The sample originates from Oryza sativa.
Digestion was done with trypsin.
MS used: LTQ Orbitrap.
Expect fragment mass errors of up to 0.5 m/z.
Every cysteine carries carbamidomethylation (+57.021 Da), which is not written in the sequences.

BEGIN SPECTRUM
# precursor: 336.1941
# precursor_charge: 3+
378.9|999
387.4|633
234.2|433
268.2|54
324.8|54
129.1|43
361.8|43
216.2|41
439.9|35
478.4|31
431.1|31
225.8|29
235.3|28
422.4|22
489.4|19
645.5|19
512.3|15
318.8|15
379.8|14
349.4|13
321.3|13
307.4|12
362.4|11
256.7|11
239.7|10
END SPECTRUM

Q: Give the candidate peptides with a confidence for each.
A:
1. KRPIYDSK: 99%

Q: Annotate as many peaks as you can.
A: 129.1 y1-18; 216.2 y2-18; 234.2 y2; 268.2 b2-17; 361.8 y6^2; 387.4 b6^2; 439.9 y7^2; 478.4 b4-17; 512.3 y4

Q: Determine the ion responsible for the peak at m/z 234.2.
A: m/z 234.2 corresponds to y2, i.e. the last 2 residues (SK), charge 1+.